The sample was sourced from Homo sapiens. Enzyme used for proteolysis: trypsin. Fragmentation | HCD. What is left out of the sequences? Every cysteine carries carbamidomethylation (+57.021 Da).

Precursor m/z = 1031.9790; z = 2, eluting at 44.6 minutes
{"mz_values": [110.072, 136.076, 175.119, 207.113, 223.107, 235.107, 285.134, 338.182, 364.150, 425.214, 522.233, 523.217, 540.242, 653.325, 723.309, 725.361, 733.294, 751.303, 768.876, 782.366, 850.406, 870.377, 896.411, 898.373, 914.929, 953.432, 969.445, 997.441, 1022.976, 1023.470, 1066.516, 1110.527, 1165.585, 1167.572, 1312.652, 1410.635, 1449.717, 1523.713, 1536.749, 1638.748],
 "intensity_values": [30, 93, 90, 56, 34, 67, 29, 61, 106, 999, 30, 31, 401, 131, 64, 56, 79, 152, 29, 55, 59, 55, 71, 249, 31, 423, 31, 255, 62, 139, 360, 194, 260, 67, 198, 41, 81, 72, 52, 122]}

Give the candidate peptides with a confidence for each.
YAEYSHFVLGNELN[Deamidated]SYR
ID confidence: near certain, 99%
Close rivals: none in contention

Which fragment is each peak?
ion	m/z
immonium H	110.07
immonium Y	136.08
y1	175.12
a2	207.11
b2	235.11
int(HF)	285.13
y2	338.18
b3	364.15
y3	425.21
y4-18	522.23
y4-17	523.22
y4	540.24
y5	653.33
a6	723.31
y12^2	725.36
b6-18	733.29
b6	751.30
y13^2	768.88
y6	782.37
y14^2	850.41
a7	870.38
y7	896.41
b7	898.37
y15^2	914.93
y8	953.43
a8	969.45
b8	997.44
precursor-18^2	1022.98
precursor-17^2	1023.47
y9	1066.52
b9	1110.53
y10	1165.59
y11	1312.65
b12	1410.64
y12	1449.72
b13	1523.71
y13	1536.75
b14	1638.75

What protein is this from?
Angiopoietin-related protein 7 (ANGPTL7, O43827), residues 232 to 248.

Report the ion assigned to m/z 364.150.
Identity of m/z 364.150: b3 - the first 3 residues (YAE), charge 1+.

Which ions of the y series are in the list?
y1, y2, y3, y4, y5, y6, y7, y8, y9, y10, y11, y12, y13, y14 and y15.